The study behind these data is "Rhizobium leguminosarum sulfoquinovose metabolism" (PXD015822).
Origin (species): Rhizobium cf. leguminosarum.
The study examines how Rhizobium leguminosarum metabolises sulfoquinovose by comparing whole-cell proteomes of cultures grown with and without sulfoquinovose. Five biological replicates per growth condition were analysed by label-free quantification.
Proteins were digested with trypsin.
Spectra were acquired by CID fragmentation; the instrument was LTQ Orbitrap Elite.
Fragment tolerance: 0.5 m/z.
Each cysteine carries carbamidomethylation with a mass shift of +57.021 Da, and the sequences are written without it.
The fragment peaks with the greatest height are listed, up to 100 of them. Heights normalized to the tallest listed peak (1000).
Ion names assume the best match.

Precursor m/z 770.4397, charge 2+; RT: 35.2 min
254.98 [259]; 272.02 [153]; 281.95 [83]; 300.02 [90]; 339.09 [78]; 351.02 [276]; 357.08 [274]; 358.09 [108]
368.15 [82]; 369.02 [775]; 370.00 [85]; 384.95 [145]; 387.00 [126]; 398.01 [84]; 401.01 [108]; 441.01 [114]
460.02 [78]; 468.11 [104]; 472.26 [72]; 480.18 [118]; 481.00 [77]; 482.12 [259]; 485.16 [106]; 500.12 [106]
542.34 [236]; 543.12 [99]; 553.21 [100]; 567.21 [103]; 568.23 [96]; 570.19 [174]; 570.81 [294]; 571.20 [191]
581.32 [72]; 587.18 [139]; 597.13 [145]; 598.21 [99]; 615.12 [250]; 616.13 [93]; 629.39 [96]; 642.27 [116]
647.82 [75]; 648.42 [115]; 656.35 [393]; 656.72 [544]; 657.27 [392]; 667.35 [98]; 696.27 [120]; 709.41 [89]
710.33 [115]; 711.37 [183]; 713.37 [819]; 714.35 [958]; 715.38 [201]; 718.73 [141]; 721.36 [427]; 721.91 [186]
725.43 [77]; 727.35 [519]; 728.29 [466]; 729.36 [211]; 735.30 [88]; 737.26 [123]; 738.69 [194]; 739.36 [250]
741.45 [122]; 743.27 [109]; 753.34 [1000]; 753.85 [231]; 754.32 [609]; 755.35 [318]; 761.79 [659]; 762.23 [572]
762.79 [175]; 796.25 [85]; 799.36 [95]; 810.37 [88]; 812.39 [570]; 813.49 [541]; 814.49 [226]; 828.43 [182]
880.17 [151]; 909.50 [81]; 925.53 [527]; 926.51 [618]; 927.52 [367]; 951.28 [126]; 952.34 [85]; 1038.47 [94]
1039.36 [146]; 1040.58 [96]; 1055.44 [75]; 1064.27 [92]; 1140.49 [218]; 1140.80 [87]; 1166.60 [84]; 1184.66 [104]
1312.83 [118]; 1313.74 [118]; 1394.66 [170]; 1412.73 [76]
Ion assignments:
m/z 542.34: y(5)
m/z 656.35: y(6) +N
m/z 713.37: y(7) +G
m/z 812.39: y(8) +V
m/z 925.53: y(9) +I
m/z 656.72: y(13)++
m/z 721.36: y(14)++ +E
m/z 401.01: b(4)
m/z 615.12: b(6) +TI
m/z 1055.44: b(11)
m/z 339.09: y(3)-H2O
m/z 710.33: b(7)-H2O
m/z 1166.60: b(12)-NH3
m/z 587.18: a(6)
m/z 357.08: y(3) or y(7)++
m/z 485.16: y(4) or b(5)-NH3
m/z 1038.47: b(11)-NH3 or y(10)
m/z 761.79: prec-H2O++
m/z 616.13: b(6) isotope
Best match: VEGDTIIVGNGKPIK
Confidence: high
Modifications: none | Molecular formula: C68H118N18O22 | Mass error: -1.3 ppm | Explained intensity: 26% | Precursor neutral mass: 1538.865 Da